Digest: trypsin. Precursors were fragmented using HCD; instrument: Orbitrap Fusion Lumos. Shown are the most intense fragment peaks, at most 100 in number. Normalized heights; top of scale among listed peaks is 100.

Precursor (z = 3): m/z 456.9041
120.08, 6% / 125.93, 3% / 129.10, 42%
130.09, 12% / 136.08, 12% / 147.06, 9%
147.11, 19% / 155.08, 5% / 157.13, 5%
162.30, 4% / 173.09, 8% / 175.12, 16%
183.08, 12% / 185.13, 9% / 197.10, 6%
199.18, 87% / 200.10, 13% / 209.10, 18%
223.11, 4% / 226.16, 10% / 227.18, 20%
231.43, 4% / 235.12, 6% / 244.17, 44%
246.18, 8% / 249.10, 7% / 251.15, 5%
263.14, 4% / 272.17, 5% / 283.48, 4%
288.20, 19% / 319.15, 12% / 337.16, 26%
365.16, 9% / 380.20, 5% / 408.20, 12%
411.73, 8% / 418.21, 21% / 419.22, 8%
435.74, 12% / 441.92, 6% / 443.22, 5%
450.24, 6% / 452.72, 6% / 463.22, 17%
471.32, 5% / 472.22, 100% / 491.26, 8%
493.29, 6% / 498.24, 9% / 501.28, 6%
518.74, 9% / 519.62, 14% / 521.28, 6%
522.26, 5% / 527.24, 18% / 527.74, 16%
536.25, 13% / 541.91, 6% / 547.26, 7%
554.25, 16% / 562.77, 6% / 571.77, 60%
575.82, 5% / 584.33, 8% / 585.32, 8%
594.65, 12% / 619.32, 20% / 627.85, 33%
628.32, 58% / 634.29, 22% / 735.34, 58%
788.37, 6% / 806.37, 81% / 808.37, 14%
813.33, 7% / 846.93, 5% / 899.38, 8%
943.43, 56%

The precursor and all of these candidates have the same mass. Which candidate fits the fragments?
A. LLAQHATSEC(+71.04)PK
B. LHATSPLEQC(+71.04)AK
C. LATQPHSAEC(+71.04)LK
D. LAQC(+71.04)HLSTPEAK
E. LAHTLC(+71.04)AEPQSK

A
The matched b and y ions number 13 for A, 3 for B, 3 for C, 3 for D and 3 for E.

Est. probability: 90%
Fragment matches:
y1-H2O+: 129.10
y1-NH3+: 130.09
y1+: 147.11
internal AT-H2O: 155.08
internal LA-CO: 157.13
internal AT: 173.09
internal LA: 185.13
a2+: 199.18
internal AQ: 200.10
internal HA: 209.10
y2-H2O+: 226.16
b2+: 227.18
y2+: 244.17
internal AQH: 337.16
internal AQHA: 408.20
b8++: 411.73
y3+: 418.21
y8-H2O++: 463.22
y8++: 472.22
y9-H2O++: 527.24
y9-NH3++: 527.74
y9++: 536.25
y4+: 547.26
y10-H2O++: 562.77
y10++: 571.77
y5+: 634.29
y6+: 735.34
y7-H2O+: 788.37
y7+: 806.37
y8+: 943.43